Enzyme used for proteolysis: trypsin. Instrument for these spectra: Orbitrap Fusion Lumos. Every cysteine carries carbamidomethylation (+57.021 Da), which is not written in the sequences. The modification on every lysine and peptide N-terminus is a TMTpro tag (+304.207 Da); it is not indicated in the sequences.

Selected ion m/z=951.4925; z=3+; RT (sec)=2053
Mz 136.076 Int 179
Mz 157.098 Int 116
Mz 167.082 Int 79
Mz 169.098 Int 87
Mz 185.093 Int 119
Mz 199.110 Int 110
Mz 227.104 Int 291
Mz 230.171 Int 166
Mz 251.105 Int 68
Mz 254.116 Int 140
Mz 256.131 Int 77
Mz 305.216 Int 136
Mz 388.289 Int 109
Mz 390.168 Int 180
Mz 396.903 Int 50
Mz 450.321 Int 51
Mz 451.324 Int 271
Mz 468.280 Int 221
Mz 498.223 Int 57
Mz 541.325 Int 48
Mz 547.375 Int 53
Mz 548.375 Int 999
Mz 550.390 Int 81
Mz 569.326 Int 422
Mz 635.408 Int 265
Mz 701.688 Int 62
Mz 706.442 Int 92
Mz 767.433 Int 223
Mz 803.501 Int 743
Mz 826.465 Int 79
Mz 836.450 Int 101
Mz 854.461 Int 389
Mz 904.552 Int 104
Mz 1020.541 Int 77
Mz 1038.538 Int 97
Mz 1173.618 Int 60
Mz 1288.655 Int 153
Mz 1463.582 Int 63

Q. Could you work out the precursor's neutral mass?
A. 2851.456 Da, from (m/z − 1.00728) × 3.

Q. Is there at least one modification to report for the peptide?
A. No, there is none to report.

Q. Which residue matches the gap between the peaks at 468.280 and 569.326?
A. The two peaks differ by 101.046; this matches threonine (T), residue mass 101.048.

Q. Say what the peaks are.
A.
mz,ion
451.324,y1 +K
548.375,y2 +P
635.408,y3 +S
706.442,y4 +A
803.501,y5 +P
904.552,y6 +T
468.280,b1 +Y
569.326,b2 +T
767.433,b4 +PT
854.461,b5 +S
1038.538,b7 +PS
1288.655,b9 +YS
836.450,b5-H2O
1020.541,b7-H2O
541.325,a2
826.465,a5
157.098,SP-CO internal
167.082,SP-H2O internal
169.098,PA internal
185.093,SP internal
199.110,TP internal
227.104,PE internal
251.105,SY internal
256.131,PAS internal
390.168,PEY internal
498.223,PSSPE internal
136.076,immonium Y
305.216,cleaved tag

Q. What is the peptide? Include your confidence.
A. YTPTSPSYSPSSPEYTPASPK
Confidence in the match: confident

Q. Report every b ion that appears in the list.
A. b1, b2, b4, b5, b7 and b9.

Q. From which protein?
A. DNA-directed RNA polymerase II subunit RPB1 (Polr2a, P08775), residues 1839 to 1859.

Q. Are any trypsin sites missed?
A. The peptide contains none.